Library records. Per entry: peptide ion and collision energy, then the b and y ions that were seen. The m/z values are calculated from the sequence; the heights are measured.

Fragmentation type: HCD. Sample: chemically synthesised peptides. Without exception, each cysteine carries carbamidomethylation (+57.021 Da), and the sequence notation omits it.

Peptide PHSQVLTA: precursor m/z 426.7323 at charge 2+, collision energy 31
191.103 89 y2
225.608 5 b4^2
235.119 60 b2
322.151 9 b3
382.208 5 b7^2
450.210 69 b4
549.278 100 b5
662.362 25 b6

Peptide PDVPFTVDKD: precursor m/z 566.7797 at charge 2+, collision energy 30
134.045 4 y1
213.087 100 b2
262.140 9 y2
312.155 42 b3
377.167 7 y3
409.208 2 b4
411.206 8 y7^2
460.740 2 y8^2
476.235 5 y4
500.261 1 b9^2
518.253 4 y9^2
556.277 3 b5
577.283 8 y5
657.324 3 b6
724.351 6 y6
756.393 1 b7
821.404 76 y7
871.420 9 b8
920.472 14 y8
1035.499 11 y9

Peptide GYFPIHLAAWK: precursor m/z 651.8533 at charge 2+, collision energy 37
147.113 62 y1
221.092 79 b2
333.192 43 y2
363.208 63 y6^2
368.160 11 b3
404.229 26 y3
419.750 13 y7^2
465.213 6 b4
468.277 52 y8^2
475.266 75 y4
541.811 9 y9^2
588.350 63 y5
715.356 7 b6
725.409 100 y6
828.440 8 b7
838.493 32 y7
899.477 8 b8
935.546 75 y8
970.515 8 b9
1082.615 8 y9

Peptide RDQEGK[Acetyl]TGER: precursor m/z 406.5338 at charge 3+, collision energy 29
175.119 16 y1
200.601 2 b3^2
231.619 9 y4^2
272.135 16 b2
304.162 6 y2
361.183 49 y3
400.194 21 b3
462.231 100 y4
529.237 10 b4
586.258 24 b5
632.336 14 y5
689.358 11 y6
756.363 10 b6

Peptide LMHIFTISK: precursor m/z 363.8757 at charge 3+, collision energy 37
147.113 42 y1
234.145 100 y2
347.229 17 y3
382.191 93 b3
423.248 5 y7^2
448.277 13 y4
495.275 5 b4
595.345 12 y5
708.429 5 y6

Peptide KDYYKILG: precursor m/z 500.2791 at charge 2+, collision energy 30
189.123 100 y2
244.129 23 b2
302.207 6 y3
349.679 3 b5^2
406.221 51 b6^2
407.193 15 b3
430.302 20 y4
462.763 45 b7^2
570.256 35 b4
593.366 14 y5
698.351 54 b5
756.429 20 y6
811.435 69 b6
871.456 28 y7

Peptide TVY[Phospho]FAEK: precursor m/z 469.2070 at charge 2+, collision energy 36
147.113 46 y1
201.123 31 b2
276.155 42 y2
347.193 70 y3
418.683 5 y6^2
444.153 21 b3
494.261 41 y4
737.291 100 y5
836.359 15 y6

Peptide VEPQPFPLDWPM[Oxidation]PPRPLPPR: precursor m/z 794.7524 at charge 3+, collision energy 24
229.118 9 b2
326.171 2 b3
454.230 8 b4
587.332 5 y10^2
680.371 17 y11^2
698.351 3 b6
737.885 3 y12^2
794.427 37 y13^2
842.953 42 y14^2
916.487 6 y15^2
965.014 100 y16^2
1077.569 15 y18^2

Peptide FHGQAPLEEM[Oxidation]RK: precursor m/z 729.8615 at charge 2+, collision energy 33
147.113 2 y1
285.135 100 b2
342.156 17 b3
450.249 11 y3
470.215 13 b4
495.258 2 y8^2
541.252 32 b5
587.798 10 y10^2
656.327 31 y11^2
708.334 4 y5
880.431 3 b8
918.471 34 y7
989.508 14 y8
1009.474 2 b9
1117.567 7 y9
1174.589 44 y10

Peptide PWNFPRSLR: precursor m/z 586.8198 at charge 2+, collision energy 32
175.119 100 y1
284.139 57 b2
288.203 9 y2
375.235 12 y3
388.232 20 y6^2
398.182 39 b3
445.254 11 y7^2
538.293 37 y8^2
545.251 12 b4
628.389 18 y5
775.457 7 y6
885.437 11 b7
889.500 23 y7
998.521 22 b8

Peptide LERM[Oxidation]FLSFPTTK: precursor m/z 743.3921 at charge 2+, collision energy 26
147.113 22 y1
243.134 3 b2
248.160 40 y2
349.208 5 y3
399.235 7 b3
446.261 100 y4
520.765 4 b8^2
546.270 3 b4
569.292 5 b9^2
593.329 16 y5
619.816 3 b10^2
622.329 25 y10^2
670.339 5 b11^2
680.361 19 y6
686.850 3 y11^2
793.445 3 y7
806.423 14 b6
893.455 16 b7
940.514 4 y8
1040.523 76 b8
1087.549 3 y9
1238.624 15 b10
1339.672 9 b11

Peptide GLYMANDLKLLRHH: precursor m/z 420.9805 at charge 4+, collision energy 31
156.077 58 y1
171.113 16 b2
293.136 6 y2
306.199 6 y7^3
334.176 3 b3
338.206 3 y5^2
382.556 2 y9^3
402.254 12 y6^2
406.235 7 y10^3
449.237 11 y3
449.915 8 y11^3
458.796 23 y7^2
504.270 2 y12^3
516.309 11 y8^2
562.321 17 y4
573.331 29 y9^2
608.849 100 y10^2
674.369 42 y11^2
675.405 34 y5
803.500 13 y6
916.584 4 y7
1031.611 2 y8